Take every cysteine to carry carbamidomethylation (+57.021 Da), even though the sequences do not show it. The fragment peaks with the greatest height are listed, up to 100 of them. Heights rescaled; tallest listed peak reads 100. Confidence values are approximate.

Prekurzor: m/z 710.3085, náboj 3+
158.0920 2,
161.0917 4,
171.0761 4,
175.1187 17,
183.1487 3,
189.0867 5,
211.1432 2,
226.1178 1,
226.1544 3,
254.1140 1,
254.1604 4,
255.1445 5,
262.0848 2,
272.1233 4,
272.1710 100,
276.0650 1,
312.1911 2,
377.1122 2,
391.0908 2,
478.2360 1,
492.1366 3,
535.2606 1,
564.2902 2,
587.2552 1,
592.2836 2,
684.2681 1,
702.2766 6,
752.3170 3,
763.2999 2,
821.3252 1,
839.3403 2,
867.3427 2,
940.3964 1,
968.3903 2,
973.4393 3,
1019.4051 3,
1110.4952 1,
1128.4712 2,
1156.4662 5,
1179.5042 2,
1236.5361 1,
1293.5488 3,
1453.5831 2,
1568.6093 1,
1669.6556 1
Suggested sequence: STTDCGGPKDHPLTCDDPR
Reliability: 0.90
Molecular formula: C84H133N27O34S2
Calculated monoisotopic mass: 2127.8950 Da
Backbone bonds with an ion: 6 of 18
Precursor neutral mass: 2127.904 Da
Order not fixed by the main ion series: S1-T2, T3-D10, P12-L13, T14-D17
Ion assignments: y2 = 272.1710; y1 = 175.1187; int PLTCDD = 702.2766; b2 = 189.0867; y2-NH3 = 255.1445; b11 = 1156.4662; a2 = 161.0917; b3-H2O = 272.1233; b2-H2O = 171.0761; y2-H2O = 254.1604; y8 = 973.4393; int TCDD = 492.1366; int PL-CO = 183.1487; b10 = 1019.4051; int PK = 226.1544; y6 = 763.2999; int TDC = 377.1122; a11 = 1128.4712; int PL = 211.1432; int TC = 262.0848; int CDD = 391.0908; y1-NH3 = 158.0920; int PLT = 312.1911; y9 = 1110.4952; int PKDH = 478.2360; int DC = 276.0650

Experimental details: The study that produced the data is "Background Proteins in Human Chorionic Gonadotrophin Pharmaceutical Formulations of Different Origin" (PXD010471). The sample was obtained from Homo sapiens. The study surveys proteins other than human chorionic gonadotrophin in commercial hCG pharmaceutical formulations. Several batches of urine-derived products and one recombinant product were digested and analysed by shotgun proteomics to identify contaminating urinary proteins. Proteins were digested with trypsin. Precursors were fragmented using HCD; instrument: Q Exactive.